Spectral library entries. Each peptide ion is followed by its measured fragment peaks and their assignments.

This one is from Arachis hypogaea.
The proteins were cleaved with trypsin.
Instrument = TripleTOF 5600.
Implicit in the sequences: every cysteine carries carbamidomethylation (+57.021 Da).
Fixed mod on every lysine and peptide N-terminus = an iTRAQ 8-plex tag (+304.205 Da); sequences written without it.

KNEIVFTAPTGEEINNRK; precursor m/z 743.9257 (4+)
139.087 12
141.101 11
143.101 16
145.094 10
145.102 16
147.110 15
161.109 11
163.109 9
175.118 10
187.082 8
201.180 46
201.191 14
203.186 13
205.192 19
219.191 31
221.192 13
231.118 8
244.093 11 internal NE
259.093 8 internal EE
305.218 8
323.219 8
385.171 9 internal PTGE
404.278 11
451.322 12 y1
490.306 11
533.336 12
547.355 19 b4^2
596.868 18 b5^2
633.356 9
676.393 18
737.509 15 b1
756.439 11
762.393 8
818.466 9 y4-NH3
851.556 15 b2
875.486 10
890.978 8 y13^2
891.499 8
952.574 21
952.615 23 a3
980.588 100 b3
1029.473 10
1066.695 9
1077.644 8 y6
1093.657 8
1093.665 39 b4
1157.604 14
1164.746 8
1192.767 21 b5
1263.652 10
1319.717 16
1339.813 20 b6
1364.748 16 y9
1422.853 19 b7-H2O
1439.858 10
1461.747 11
1461.799 51 y10
1461.846 10
1486.862 24
1532.811 17 y11
1633.900 13 y12
1880.002 13 y14
2667.435 12
2811.537 9
Posterior probability: 0.99